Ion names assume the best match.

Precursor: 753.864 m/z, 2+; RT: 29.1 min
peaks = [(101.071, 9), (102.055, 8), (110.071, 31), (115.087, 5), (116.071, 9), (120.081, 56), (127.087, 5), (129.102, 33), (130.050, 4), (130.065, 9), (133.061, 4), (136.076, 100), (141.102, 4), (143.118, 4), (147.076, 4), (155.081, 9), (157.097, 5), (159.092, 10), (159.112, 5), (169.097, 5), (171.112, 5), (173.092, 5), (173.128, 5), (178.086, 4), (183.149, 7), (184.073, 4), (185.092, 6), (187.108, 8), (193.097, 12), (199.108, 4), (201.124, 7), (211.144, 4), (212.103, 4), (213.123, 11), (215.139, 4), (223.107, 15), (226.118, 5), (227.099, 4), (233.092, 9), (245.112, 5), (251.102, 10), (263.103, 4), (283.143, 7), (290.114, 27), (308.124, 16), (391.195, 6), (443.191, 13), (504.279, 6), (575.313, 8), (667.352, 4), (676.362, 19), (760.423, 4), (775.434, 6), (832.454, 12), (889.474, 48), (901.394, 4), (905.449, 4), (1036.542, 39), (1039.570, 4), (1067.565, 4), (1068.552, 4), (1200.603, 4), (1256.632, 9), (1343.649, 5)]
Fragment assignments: 391.195: y3 +SRE; 504.279: y4 +L; 575.313: y5 +A; 676.362: y6 +T; 775.434: y7 +V; 832.454: y8 +G; 889.474: y9 +G; 1036.542: y10 +F; 1256.632: y12 +GY; 1343.649: y13 +S; 251.102: b2 +YS; 308.124: b3 +G; 130.050: y1-H2O; 233.092: b2-H2O; 290.114: b3-H2O; 223.107: a2; 129.102: int(GV-CO); 155.081: int(TA-H2O); 157.097: int(GV); 173.092: int(TA); 173.128: int(VT-CO); 201.124: int(VT); 102.055: immonium E; 120.081: immonium F; 136.076: immonium Y
Call: YSGYFGGVTALSRE
Probability correct: 99%
Not ruled out: none found
Calculated monoisotopic mass: 1505.7151 Da; Bonds covered: 11 of 13; Protein's organism: Homo sapiens; Precursor neutral mass: 1505.713 Da

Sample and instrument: Biological source: Homo sapiens. Experimental condition: strain: EBV-transformed B-lymphoblastoid cell line; material: cells; medium: RPMI with 10% fetal calf serum; extract: HLA-DQ bound peptides, anti-DQ affinity purification and acid elution; method: nano-LC C18, Q Exactive data-dependent acquisition, positive mode. Fragment ions were generated by HCD.